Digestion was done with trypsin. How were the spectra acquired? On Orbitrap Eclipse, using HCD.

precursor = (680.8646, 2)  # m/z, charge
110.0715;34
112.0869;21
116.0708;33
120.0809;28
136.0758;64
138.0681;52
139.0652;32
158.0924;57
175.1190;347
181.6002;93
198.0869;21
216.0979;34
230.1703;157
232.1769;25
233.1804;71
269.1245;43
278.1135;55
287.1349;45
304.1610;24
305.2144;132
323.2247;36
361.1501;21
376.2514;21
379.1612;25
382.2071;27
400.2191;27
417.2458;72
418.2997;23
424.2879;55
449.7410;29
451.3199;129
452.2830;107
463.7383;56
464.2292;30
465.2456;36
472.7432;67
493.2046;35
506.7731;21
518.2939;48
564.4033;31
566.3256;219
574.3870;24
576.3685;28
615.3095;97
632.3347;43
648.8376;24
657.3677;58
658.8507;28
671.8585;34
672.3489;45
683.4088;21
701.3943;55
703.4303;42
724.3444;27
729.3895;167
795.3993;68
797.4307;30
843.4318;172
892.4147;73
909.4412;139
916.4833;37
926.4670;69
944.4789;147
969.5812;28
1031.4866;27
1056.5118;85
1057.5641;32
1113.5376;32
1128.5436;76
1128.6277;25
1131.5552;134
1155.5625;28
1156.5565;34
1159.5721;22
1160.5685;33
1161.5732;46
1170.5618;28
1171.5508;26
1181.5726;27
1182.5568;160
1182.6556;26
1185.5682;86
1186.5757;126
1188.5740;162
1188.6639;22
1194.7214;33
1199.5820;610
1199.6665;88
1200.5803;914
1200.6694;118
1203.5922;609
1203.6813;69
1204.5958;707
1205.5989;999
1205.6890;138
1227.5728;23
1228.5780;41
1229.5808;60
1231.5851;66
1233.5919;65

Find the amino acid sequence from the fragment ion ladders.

Precursor (2+) at m/z 680.8646: neutral mass 1359.715 Da.

y ions read from the C-terminal end; the starting point is water plus a proton (19.018):
y1 175.1190: +156.1012 = R
y2 304.1610: +129.0420 = E
y3 417.2458: +113.0848 = L/I
y4 518.2939: +101.0481 = T
y5 632.3347: +114.0408 = N
y6 795.3993: +163.0646 = Y
y7 909.4412: +114.0419 = N
Remainder from the last y ion to MH+: 451.28 = F with the terminal +304.21

b ladder, read from the N-terminal end, beginning with a proton (1.007):
b1 452.2830: +451.2757 = F with the terminal +304.21
b2 566.3256: +114.0426 = N
b3 729.3895: +163.0639 = Y
b4 843.4318: +114.0423 = N
b5 944.4789: +101.0471 = T
b6 1057.5641: +113.0852 = L/I
Between the last b ion and the whole peptide (MH+ - H2O): 285.15 = perhaps E + R, or V + W (order unknown)

The matching peptide is (tmtpro)-FNYNTLER; 1359.711 Da is its calculated mass. The masses do not tell L from I, so that choice is not read from the ladders.

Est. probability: 99%
Ions assigned: 175.1190: y1 | 566.3256: b2 | 843.4318: b4 | 729.3895: b3 | 944.4789: b5 | 909.4412: y7 | 305.2144: cleaved tag | 452.2830: b1 | 615.3095: y5-NH3 | 892.4147: y7-NH3 | 417.2458: y3 | 926.4670: b5-H2O | 795.3993: y6 | 136.0758: imm Y | 158.0924: y1-NH3 | 424.2879: a1 | 701.3943: a3 | 518.2939: y4 | 672.3489: precursor-NH3++ | 287.1349: y2-NH3 | 632.3347: y5 | 916.4833: a5 | 493.2046: internal NYNT | 671.8585: precursor-H2O++ | 1057.5641: b6 | 120.0809: imm F | 400.2191: y3-NH3 | 379.1612: internal YNT | 304.1610: y2 | 361.1501: internal YNT-H2O | 112.0869: imm R-NH3